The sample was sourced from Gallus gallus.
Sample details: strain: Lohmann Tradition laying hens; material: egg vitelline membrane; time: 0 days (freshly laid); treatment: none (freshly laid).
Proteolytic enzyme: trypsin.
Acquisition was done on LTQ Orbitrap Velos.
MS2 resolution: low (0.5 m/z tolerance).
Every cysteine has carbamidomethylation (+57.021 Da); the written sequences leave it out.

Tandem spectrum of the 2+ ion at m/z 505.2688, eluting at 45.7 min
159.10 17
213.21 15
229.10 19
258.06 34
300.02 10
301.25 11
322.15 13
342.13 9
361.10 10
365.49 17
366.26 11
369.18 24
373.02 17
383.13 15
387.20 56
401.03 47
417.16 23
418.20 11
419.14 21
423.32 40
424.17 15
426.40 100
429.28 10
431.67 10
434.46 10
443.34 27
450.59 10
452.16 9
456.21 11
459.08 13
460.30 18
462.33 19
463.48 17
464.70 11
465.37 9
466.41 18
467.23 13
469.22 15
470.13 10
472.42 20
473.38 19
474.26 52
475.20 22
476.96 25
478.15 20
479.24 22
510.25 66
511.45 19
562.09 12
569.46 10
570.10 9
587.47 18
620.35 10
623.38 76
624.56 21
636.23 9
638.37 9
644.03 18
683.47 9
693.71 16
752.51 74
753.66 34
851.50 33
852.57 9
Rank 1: SAVEISTFR, probability 0.99
PTMs: none
Elemental formula: C44H72N12O15
Monoisotopic mass: 1008.5240 Da
Precursor error: -1.0 ppm
Explained intensity: 44%
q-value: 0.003
Protein's organism: Gallus gallus
Observed mass: 1008.523 Da
Order taken from the database: S1-A2, F8-R9
Marked peaks: y2 322.15, y3 423.32, y4 510.25, y5 623.38, y6 752.51, y7 851.50, y7^2+ 426.40, b2 159.10, b3 258.06, b4 387.20, b4-H2O 369.18, y3 iso1 424.17, y5 iso1 624.56, y6 iso1 753.66, y7 iso1 852.57